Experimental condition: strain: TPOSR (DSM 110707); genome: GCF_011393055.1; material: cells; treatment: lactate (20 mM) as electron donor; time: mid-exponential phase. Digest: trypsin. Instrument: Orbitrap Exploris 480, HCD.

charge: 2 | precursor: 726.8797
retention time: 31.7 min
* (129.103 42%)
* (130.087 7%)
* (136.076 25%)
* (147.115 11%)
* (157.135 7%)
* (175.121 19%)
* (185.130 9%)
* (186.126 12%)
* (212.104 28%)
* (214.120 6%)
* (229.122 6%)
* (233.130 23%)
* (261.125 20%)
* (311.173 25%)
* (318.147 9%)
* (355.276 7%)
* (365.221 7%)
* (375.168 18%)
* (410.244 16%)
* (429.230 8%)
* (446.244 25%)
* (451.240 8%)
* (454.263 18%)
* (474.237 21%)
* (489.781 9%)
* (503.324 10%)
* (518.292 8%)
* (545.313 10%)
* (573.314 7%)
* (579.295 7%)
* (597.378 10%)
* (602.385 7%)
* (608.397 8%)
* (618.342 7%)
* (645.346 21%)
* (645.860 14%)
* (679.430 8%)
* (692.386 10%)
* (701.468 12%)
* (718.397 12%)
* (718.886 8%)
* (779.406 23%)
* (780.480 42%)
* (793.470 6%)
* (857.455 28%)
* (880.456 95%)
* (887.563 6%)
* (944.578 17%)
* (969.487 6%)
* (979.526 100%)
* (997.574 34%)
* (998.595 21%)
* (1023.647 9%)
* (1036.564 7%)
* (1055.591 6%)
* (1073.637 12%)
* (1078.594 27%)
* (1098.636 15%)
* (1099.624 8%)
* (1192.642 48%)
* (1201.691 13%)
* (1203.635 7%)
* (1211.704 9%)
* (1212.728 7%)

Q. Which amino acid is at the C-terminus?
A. That is arginine (R).

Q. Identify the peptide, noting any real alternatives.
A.
1) YPNVVTSIQFER (prob. 99%)

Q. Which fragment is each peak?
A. 175.121 -> y1, 451.240 -> y3, 579.295 -> y4, 692.386 -> y5, 779.406 -> y6, 880.456 -> y7, 979.526 -> y8, 1078.594 -> y9, 1192.642 -> y10, 645.346 -> y11^2+, 261.125 -> b2, 375.168 -> b3, 474.237 -> b4, 573.314 -> b5, 857.455 -> b8-NH3, 233.130 -> a2, 446.244 -> a4, 545.313 -> a5, 186.126 -> int NV-CO, 212.104 -> int PN, 214.120 -> int NV, 311.173 -> int PNV, 410.244 -> int PNVV, 136.076 -> imm(Y)

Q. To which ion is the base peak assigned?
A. The identity of the m/z 979.526 peak is y8: the last 8 residues (VTSIQFER), charge 1+.

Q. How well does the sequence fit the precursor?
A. The calculated m/z comes out at 726.8777, for an error of +2.7 ppm.